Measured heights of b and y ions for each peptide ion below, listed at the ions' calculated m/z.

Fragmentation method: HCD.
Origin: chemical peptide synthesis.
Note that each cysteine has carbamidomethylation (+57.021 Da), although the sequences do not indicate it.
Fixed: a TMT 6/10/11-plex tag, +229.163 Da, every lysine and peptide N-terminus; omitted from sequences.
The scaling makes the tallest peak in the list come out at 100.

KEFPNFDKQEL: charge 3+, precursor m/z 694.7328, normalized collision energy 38
1. 132.1019; 3 [y1]
2. 294.2177; 8 [b1++]
3. 358.7390; 100 [b2++]
4. 389.2031; 2 [y3]
5. 432.2732; 66 [b3++]
6. 480.7996; 8 [b4++]
7. 537.8210; 38 [b5++]
8. 587.4281; 9 [b1]
9. 610.3297; 8 [y8++]
10. 611.3552; 8 [b6++]
11. 668.8687; 49 [b7++]
12. 683.8638; 1 [y9++]
13. 716.4707; 18 [b2]
14. 746.4610; 33 [y4]
15. 847.4977; 3 [b8++]
16. 861.4879; 15 [y5]
17. 863.5391; 14 [b3]
18. 911.5270; 2 [b9++]
19. 1008.5563; 10 [y6]
20. 1074.6348; 4 [b5]
21. 1122.5992; 7 [y7]
22. 1219.6520; 23 [y8]
23. 1336.7301; 5 [b7]
24. 1366.7205; 4 [y9]
25. 1495.7631; 2 [y10]

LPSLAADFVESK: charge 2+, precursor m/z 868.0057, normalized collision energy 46
1. 343.2543; 100 [b1]
2. 376.2757; 30 [y1]
3. 440.3070; 6 [b2]
4. 463.3078; 42 [y2]
5. 527.3391; 17 [b3]
6. 592.3503; 22 [y3]
7. 640.4232; 11 [b4]
8. 691.4188; 10 [y4]
9. 711.4603; 6 [b5]
10. 782.4974; 2 [b6]
11. 838.4872; 10 [y5]
12. 897.5243; 10 [b7]
13. 953.5141; 4 [y6]
14. 1024.5513; 3 [y7]
15. 1044.5928; 2 [b8]
16. 1095.5884; 2 [y8]

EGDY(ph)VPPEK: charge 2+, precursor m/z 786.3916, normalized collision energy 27
1. 359.2128; 27 [b1]
2. 376.2757; 27 [y1]
3. 416.2343; 6 [b2]
4. 505.3183; 2 [y2]
5. 531.2612; 47 [b3]
6. 602.3711; 10 [y3]
7. 699.4238; 100 [y4]
8. 774.2909; 14 [b4]
9. 798.4922; 6 [y5]
10. 873.3593; 70 [b5]
11. 970.4120; 4 [b6]
12. 1041.5220; 23 [y6]
13. 1156.5488; 2 [y7]
14. 1196.5074; 10 [b8]
15. 1213.5703; 12 [y8]

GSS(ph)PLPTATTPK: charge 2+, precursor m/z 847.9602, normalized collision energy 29
1. 287.1917; 8 [b1]
2. 374.2237; 8 [b2]
3. 376.2757; 16 [y1]
4. 472.7843; 2 [y7++]
5. 473.3285; 100 [y2]
6. 529.3264; 18 [y8++]
7. 541.2220; 24 [b3]
8. 574.3762; 18 [y3]
9. 675.4238; 16 [y4]
10. 746.4610; 10 [y5]
11. 751.3589; 34 [b5]
12. 944.5614; 65 [y7]
13. 1154.6982; 64 [y9]

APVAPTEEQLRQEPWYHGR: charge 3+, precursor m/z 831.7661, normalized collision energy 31
1. 175.1190; 12 [y1]
2. 232.1404; 5 [y2]
3. 301.2073; 67 [b1]
4. 369.1993; 4 [y3]
5. 408.2010; 3 [y6++]
6. 497.3285; 5 [b3]
7. 532.2626; 1 [y4]
8. 568.3656; 14 [b4]
9. 711.4011; 5 [b11++]
10. 718.3420; 3 [y5]
11. 735.3735; 12 [y11++]
12. 775.4304; 5 [b12++]
13. 815.3947; 27 [y6]
14. 839.9517; 27 [b13++]
15. 895.5087; 8 [b7]
16. 944.4373; 4 [y7]
17. 963.4663; 12 [y15++]
18. 981.5178; 6 [b15++]
19. 998.9849; 5 [y16++]
20. 1024.5513; 9 [b8]
21. 1048.5190; 5 [y17++]
22. 1063.0494; 5 [b16++]
23. 1072.4958; 6 [y8]
24. 1097.0454; 100 [y18++]
25. 1131.5789; 3 [b17++]
26. 1160.0896; 13 [b18++]